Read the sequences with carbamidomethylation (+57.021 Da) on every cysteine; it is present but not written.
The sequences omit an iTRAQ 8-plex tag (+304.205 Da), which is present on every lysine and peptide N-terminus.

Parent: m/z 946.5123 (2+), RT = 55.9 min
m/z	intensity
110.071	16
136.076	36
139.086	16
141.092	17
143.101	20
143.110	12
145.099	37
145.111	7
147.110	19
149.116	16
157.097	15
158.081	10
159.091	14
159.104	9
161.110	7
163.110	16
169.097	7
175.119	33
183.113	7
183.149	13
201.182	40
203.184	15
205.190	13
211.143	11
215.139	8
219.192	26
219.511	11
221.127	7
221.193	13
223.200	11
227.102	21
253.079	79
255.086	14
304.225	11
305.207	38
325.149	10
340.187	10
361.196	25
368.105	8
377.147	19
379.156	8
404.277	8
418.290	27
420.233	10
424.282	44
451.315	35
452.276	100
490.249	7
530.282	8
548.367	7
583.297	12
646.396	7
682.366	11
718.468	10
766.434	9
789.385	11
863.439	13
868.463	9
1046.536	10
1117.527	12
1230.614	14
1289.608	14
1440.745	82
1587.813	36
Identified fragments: y1+ at 175.119, y2+ at 361.196, y3+ at 490.249, y6+ at 789.385, y9+ at 1117.527, y10+ at 1230.614, y12+ at 1440.745, b1+ at 452.276, a1+ at 424.282, imm(W) at 159.091
Assignment: FPILAQEIGEEWR (99%)
Modified residues: only the fixed ones
Calculated monoisotopic mass: 1891.0147 Da
Intensity explained: 28%
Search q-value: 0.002
Measured neutral mass: 1891.010 Da

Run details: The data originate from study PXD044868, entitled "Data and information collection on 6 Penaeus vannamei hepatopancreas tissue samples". Source species: Penaeus vannamei. Sample conditions: material: hepatopancreas; treatment: white spot syndrome virus infection; time: 12 h post infection. The peptides come from proteins digested with trypsin. Instrument of acquisition: Q Exactive HF.